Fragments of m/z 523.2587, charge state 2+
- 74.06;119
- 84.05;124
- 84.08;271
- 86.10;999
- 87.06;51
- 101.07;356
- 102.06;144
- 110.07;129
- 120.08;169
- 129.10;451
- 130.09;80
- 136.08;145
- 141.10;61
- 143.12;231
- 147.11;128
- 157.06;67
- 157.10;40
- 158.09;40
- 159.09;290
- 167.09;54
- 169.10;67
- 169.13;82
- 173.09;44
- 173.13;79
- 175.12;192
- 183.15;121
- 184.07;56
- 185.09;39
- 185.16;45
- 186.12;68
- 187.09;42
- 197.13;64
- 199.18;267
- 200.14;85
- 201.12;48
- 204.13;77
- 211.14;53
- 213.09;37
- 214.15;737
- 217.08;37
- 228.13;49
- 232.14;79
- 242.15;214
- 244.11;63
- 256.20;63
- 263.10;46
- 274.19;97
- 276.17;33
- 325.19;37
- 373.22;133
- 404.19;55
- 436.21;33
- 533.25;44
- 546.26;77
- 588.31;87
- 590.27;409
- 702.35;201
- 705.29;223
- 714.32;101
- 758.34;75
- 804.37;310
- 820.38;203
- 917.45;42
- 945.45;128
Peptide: [+57.0215]-ALVDGPC[+57.0215]TR, 85% or something else, 15%
Modified residues: carbamidomethylation on the N-terminus and carbamidomethylation on C7
Chemical formula: C42H72N14O15S
Theoretical neutral mass: 1044.5022 Da
Explained intensity: 41%
Backbone bonds with an ion: 7 of 8
Observed mass: 1044.503 Da
Residues the ladder does not order: P6-C7
Identified fragments:
  175.12 y1+
  276.17 y2+
  533.25 y4+
  590.27 y5+
  705.29 y6+
  804.37 y7+
  917.45 y8+
  242.15 b2+
  158.09 y1-NH3+
  101.07 a1+
  214.15 a2+
  74.06 Imm-T
  86.10 Imm-L/I

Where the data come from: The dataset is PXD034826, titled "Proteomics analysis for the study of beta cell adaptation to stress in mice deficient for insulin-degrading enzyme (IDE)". The sample comes from Mus musculus. Sample conditions: strain: NOD; material: pancreatic islets. Digested with trypsin. The instrument used was timsTOF. Fragments with a clear isotope pattern were recalculated as singly charged ions.